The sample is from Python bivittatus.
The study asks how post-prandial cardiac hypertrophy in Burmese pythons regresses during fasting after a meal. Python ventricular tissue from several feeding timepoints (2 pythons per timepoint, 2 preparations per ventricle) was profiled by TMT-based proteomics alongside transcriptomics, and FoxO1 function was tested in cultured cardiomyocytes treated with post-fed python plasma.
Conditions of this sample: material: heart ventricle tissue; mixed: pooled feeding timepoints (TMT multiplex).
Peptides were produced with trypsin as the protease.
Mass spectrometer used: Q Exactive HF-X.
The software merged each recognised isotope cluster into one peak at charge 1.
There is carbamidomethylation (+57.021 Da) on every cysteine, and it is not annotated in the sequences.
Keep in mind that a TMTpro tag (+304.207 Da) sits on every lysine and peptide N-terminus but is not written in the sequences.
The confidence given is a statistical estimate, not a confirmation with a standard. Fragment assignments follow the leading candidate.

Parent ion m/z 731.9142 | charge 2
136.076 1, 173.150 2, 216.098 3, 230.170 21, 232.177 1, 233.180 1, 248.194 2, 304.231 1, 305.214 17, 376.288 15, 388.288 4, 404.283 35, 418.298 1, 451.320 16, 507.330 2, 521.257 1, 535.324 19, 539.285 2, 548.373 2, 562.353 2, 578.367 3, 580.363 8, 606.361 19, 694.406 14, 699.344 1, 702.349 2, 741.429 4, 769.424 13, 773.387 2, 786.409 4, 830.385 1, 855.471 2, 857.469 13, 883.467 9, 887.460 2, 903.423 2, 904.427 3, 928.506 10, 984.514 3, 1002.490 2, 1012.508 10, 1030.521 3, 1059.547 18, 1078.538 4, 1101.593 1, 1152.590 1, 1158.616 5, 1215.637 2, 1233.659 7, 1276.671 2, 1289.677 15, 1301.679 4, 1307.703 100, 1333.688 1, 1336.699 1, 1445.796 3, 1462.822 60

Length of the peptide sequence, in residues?
7 residues.

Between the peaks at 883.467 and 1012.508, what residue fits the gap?
Spacing 129.041 -> glutamate (E), residue mass 129.043.

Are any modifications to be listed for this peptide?
Modifications to report: none.

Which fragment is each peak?
- 451.320: y1 +K
- 580.363: y2 +E
- 694.406: y3 +N
- 857.469: y4 +Y
- 928.506: y5 +A
- 1059.547: y6 +M
- 404.283: b1 +V
- 535.324: b2 +M
- 606.361: b3 +A
- 769.424: b4 +Y
- 883.467: b5 +N
- 1012.508: b6 +E
- 562.353: y2-H2O
- 376.288: a1
- 507.330: a2
- 578.367: a3
- 741.429: a4
- 855.471: a5
- 984.514: a6
- 1462.822: precursor
- 136.076: imm Y
- 305.214: cleaved tag

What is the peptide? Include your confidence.
VMAYNEK
Confidence: 0.99

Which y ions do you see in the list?
y1, y2, y3, y4, y5 and y6.